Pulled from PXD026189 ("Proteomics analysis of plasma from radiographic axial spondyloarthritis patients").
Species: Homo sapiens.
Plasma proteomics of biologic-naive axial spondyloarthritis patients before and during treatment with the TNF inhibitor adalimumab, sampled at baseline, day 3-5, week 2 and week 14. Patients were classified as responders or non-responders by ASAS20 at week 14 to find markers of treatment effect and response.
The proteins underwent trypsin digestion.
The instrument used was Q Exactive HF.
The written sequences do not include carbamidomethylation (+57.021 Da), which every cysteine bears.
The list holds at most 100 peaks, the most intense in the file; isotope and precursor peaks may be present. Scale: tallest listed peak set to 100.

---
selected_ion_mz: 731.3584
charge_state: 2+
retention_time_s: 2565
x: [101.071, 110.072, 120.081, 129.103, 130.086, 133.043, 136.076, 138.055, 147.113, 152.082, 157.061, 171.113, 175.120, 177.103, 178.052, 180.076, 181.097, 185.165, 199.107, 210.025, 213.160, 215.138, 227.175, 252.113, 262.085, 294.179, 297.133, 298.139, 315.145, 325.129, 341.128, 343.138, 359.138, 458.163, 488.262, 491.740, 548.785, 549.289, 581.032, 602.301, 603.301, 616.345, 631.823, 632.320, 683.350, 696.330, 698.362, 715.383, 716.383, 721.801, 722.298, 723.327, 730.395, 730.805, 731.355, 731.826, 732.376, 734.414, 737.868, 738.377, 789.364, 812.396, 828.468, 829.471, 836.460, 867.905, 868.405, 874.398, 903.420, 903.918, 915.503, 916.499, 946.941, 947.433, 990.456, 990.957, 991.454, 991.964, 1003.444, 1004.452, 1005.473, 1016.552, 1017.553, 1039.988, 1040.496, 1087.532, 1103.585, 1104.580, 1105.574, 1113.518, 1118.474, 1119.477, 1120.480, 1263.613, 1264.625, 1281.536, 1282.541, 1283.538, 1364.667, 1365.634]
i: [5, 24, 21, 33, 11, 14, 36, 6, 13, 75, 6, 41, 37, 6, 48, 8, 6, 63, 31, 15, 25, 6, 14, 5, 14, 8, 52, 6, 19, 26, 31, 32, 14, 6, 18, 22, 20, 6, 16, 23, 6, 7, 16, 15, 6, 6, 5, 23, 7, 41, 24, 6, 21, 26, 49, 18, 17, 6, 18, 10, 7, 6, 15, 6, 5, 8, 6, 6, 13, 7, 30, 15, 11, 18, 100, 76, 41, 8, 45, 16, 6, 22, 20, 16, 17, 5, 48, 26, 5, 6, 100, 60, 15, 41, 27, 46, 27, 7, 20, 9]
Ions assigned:
147.113,y1 +K
294.179,y2 +F
488.262,y4 +GH
602.301,y5 +N
715.383,y6 +L
828.468,y7 +L
915.503,y8 +S
1016.552,y9 +T
1103.585,y10 +S
1263.613,y11 +C
1364.667,y12 +T
199.107,b2 +PT
359.138,b3 +C
129.103,y1-H2O
130.086,y1-NH3
698.362,y6-NH3
181.097,b2-H2O
341.128,b3-H2O
171.113,a2
731.355,precursor^2
110.072,imm H
120.081,imm F
133.043,imm C(cam)
603.301,y5 isotope
716.383,y6 isotope
829.471,y7 isotope
916.499,y8 isotope
1017.553,y9 isotope
1104.580,y10 isotope
1105.574,y10 2nd isotope
1264.625,y11 isotope
Top hit: PTCSTSLLNGHFK, high
Mods: only the fixed ones
Share of listed intensity explained: 30%
Bonds covered: 11 of 12
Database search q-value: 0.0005
From protein: Inter-alpha-trypsin inhibitor heavy chain H1 (ITIH1, P19827)
Observed mass: 1460.702 Da
Specificity: one end was not made by the enzyme